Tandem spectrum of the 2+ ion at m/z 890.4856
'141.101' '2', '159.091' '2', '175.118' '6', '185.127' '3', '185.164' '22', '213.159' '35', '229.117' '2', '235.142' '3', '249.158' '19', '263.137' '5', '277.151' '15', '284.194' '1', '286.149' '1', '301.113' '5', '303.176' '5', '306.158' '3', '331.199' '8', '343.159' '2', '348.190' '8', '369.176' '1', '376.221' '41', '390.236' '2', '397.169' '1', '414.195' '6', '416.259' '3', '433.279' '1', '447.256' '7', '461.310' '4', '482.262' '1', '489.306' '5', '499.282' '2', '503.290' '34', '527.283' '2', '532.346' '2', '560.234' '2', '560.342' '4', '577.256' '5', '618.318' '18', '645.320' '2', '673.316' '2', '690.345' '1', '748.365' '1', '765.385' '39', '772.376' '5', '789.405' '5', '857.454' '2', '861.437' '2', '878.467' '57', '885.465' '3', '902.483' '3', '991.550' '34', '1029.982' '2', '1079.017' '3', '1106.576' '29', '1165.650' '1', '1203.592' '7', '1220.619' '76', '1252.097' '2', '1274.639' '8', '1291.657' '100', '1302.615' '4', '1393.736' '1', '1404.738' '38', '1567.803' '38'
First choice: IVYLANDILFDSLQR (confidence 0.99)
Modifications: none; Molecular formula: C82H130N20O24; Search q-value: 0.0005; Species: Arabidopsis thaliana; Cleavage: one end was not made by the enzyme
Assigned peaks:
175.118 y1
185.127 int(LA)
185.164 a2
213.159 b2
229.117 int(DI)
235.142 int(VY-CO)
249.158 int(YL-CO)
263.137 int(VY)
277.151 int(YL)
286.149 y2-NH3
301.113 int(AND)
303.176 y2
343.159 int(NDI)
348.190 int(YLA)
376.221 b3
414.195 int(LAND)
416.259 y3
447.256 int(VYLA)
461.310 a4
489.306 b4
503.290 y4
532.346 a5
560.342 b5
618.318 y5
748.365 y6-NH3
765.385 y6
772.376 b7-NH3
789.405 b7
861.437 y7-NH3
878.467 y7
885.465 b8-NH3
991.550 y8
1106.576 y9
1203.592 y10-NH3
1220.619 y10
1274.639 y11-NH3
1291.657 y11
1404.738 y12
1567.803 y13

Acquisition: Taxonomy: Arabidopsis thaliana. The peptides result from digestion with trypsin.